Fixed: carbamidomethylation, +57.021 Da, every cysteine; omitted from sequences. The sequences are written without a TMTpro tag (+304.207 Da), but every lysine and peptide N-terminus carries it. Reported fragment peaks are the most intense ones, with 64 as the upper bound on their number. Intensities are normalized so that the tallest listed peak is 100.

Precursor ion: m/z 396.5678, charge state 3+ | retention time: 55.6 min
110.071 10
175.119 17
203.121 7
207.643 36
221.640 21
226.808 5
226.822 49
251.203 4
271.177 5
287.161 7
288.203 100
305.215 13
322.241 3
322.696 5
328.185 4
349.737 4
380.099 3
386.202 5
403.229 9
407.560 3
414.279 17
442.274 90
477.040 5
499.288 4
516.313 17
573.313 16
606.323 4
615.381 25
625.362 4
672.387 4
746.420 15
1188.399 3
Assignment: HMVIDLR [almost certain]
PTMs: only the fixed ones | Elemental formula: C46[13C]7H91N13[15N]2O13S | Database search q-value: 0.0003 | Observed mass: 1186.682 Da
Fragment assignments: 110.071 [H immonium]; 175.119 [y1]; 221.640 [b1++]; 271.177 [y2-NH3]; 287.161 [b2++]; 288.203 [y2]; 305.215 [cleaved tag]; 328.185 [internal-VID]; 386.202 [y3-NH3]; 403.229 [y3]; 414.279 [a1]; 442.274 [b1]; 499.288 [y4-NH3]; 516.313 [y4]; 573.313 [b2]; 615.381 [y5]; 672.387 [b3]; 746.420 [y6]

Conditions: Proteolysis: trypsin. Instrument | Orbitrap Fusion Lumos.